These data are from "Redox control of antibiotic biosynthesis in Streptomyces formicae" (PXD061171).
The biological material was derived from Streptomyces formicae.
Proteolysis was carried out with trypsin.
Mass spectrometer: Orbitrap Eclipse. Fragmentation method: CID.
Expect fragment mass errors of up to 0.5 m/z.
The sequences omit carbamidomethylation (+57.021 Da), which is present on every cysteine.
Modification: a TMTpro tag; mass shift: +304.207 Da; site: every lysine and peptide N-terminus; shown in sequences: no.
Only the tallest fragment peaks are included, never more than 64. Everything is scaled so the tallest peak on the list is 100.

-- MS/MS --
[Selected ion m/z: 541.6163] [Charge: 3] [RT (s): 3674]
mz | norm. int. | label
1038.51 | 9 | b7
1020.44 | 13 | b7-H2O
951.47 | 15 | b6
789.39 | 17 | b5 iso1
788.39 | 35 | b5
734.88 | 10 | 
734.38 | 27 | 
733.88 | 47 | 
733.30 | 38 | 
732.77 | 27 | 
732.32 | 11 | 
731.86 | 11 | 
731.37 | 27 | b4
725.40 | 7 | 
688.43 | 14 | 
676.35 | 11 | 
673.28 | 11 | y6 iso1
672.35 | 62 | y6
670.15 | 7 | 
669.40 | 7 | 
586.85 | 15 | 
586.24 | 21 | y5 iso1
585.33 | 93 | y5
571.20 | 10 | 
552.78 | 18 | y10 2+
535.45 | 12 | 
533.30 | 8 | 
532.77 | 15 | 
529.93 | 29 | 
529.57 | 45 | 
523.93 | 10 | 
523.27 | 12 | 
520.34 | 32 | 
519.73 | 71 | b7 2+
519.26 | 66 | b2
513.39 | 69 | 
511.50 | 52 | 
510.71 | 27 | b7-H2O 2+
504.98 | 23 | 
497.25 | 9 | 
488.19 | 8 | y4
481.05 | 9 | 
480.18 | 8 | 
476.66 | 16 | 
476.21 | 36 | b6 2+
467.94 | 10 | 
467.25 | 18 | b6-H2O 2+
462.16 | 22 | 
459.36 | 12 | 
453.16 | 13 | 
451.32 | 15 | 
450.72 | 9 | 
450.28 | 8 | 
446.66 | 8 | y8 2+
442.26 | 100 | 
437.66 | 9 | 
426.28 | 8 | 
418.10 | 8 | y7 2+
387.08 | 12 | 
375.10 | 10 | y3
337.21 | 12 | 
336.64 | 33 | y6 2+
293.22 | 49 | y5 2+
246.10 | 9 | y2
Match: DVPDGYSPLEAR
Reliability: secure, 99%
Elemental formula: C65[13C]7H112N16[15N]2O24
Calculated monoisotopic mass: 1621.8272 Da
Mass error: -0.1 ppm
Intensity explained: 45%
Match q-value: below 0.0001
Protein: Multifunctional fusion protein (secF, A0A291Q185)
Residues: 754-765
Taxon: Streptomyces formicae
Measured neutral mass: 1621.827 Da